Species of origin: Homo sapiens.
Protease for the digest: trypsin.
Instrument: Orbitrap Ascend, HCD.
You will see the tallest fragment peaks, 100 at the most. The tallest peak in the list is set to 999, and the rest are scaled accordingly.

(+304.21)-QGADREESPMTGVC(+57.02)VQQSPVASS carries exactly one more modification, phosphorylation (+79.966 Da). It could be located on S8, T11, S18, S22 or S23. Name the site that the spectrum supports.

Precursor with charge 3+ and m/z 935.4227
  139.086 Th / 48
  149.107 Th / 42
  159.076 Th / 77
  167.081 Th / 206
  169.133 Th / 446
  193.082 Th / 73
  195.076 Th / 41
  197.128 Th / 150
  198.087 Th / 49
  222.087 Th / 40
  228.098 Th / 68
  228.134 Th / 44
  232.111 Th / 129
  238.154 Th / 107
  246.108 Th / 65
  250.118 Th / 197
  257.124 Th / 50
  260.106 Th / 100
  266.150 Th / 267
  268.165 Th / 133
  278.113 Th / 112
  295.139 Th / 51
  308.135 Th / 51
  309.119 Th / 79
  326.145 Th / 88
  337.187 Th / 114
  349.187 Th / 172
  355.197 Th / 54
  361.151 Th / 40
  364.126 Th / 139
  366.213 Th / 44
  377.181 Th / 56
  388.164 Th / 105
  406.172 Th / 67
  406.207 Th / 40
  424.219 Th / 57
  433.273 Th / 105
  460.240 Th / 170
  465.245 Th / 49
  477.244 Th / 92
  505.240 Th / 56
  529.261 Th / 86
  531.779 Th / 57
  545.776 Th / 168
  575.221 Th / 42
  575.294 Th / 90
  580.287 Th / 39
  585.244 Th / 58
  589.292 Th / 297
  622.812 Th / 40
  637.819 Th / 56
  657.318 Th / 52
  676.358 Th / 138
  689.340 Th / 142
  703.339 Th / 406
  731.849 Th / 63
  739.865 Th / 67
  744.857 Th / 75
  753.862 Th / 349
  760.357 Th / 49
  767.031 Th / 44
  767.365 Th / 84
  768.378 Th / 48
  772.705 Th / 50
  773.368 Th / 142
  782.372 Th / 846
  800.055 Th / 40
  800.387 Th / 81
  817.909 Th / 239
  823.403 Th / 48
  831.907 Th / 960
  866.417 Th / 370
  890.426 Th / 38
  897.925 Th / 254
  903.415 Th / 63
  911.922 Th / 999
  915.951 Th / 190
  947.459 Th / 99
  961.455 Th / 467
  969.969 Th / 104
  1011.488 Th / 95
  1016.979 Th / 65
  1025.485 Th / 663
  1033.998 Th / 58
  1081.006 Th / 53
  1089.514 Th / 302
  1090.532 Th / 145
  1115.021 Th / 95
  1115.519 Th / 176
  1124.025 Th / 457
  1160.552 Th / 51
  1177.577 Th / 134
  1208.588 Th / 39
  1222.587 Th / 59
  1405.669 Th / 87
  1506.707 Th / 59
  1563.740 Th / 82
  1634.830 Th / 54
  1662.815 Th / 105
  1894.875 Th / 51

The modification sits at S18, so the peptide is (+304.21)-QGADREESPMTGVC(+57.02)VQQS(+79.97)PVASS. The signal assigned to y2 at 193.082 and y5 at 460.240 is compatible with S18 and not with S22. Placement on S18 fits y2 at 193.082 and y5 at 460.240; placement on S23 does not. The ion evidence from b12²⁺ at 782.372, b13²⁺ at 831.907 and b14²⁺ at 911.922 matches a modified S18 and not a modification on T11.

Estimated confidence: secure
Fragment ions: internal-TG 159.076; internal-PV-CO 169.133; y2 193.082; internal-PV 197.128; internal-VQ 228.134; internal-VC(+57.02)-CO 232.111; y3-H2O 246.108; internal-QQ 257.124; internal-VC(+57.02) 260.106; internal-PVA 268.165; internal-PVAS 355.197; internal-S(+79.97)PV 364.126; internal-C(+57.02)VQ 388.164; b1 433.273; y5 460.240; y6-H3PO4 529.261; b7²⁺ 545.776; b8-H2O²⁺ 580.287; b8²⁺ 589.292; b9²⁺ 637.819; y7-H3PO4 657.318; b4 676.358; b10²⁺ 703.339; b11-H2O²⁺ 744.857; b11²⁺ 753.862; b12-H2O²⁺ 773.368; b12²⁺ 782.372; b13²⁺ 831.907; b14-NH3²⁺ 903.415; b14²⁺ 911.922; b15²⁺ 961.455; b16-NH3²⁺ 1016.979; b16²⁺ 1025.485; b17-NH3²⁺ 1081.006; b17²⁺ 1089.514; b18-H3PO4²⁺ 1124.025; b8-NH3 1160.552; b8 1177.577; b10 1405.669; b11 1506.707; b12 1563.740; b13 1662.815